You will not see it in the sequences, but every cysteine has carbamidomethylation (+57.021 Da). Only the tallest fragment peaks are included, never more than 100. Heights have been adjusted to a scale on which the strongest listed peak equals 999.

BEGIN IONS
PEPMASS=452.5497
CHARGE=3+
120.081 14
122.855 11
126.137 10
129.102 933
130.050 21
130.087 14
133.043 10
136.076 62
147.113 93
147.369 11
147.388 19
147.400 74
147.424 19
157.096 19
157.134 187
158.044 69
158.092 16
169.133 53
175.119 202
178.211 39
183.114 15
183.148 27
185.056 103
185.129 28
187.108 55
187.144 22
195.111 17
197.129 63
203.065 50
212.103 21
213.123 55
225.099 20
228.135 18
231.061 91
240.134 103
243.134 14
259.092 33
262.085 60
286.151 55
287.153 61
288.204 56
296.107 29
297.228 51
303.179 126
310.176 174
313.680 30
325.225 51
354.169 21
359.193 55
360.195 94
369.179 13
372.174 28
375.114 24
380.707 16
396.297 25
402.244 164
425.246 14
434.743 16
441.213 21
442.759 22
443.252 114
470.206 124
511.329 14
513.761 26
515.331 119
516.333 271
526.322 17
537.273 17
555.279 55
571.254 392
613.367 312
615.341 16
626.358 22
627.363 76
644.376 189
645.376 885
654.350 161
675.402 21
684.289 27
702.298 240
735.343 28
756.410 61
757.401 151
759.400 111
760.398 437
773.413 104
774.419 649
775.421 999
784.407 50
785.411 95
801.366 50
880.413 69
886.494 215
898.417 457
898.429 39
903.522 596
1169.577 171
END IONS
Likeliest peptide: N[+0.9840]DVKPVMTCYK
Match confidence: very high
Chemical formula: C58H94N14O19S2; Theoretical neutral mass: 1354.6261 Da; Mass error: +0.9 ppm; Intensity explained: 27%; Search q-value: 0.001; Residues the ladder does not order: N1-D2
Fragment annotation: 147.113 -> y1, 310.176 -> y2, 470.206 -> y3, 571.254 -> y4, 702.298 -> y5, 801.366 -> y6, 898.417 -> y7, 513.761 -> y8(2+), 231.061 -> b2, 555.279 -> b5, 654.350 -> b6, 129.102 -> y1-18, 130.087 -> y1-17, 684.289 -> y5-18, 880.413 -> y7-18, 537.273 -> b5-18, 203.065 -> a2, 133.043 -> imm C(cam), 136.076 -> imm Y

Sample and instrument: Organisms in this study: Spodoptera frugiperda and Trichoplusia ni. Proteins were subjected to digestion with trypsin. Peaks come from MaxQuant's processed lists, in which most multiply charged fragments are given as 1+.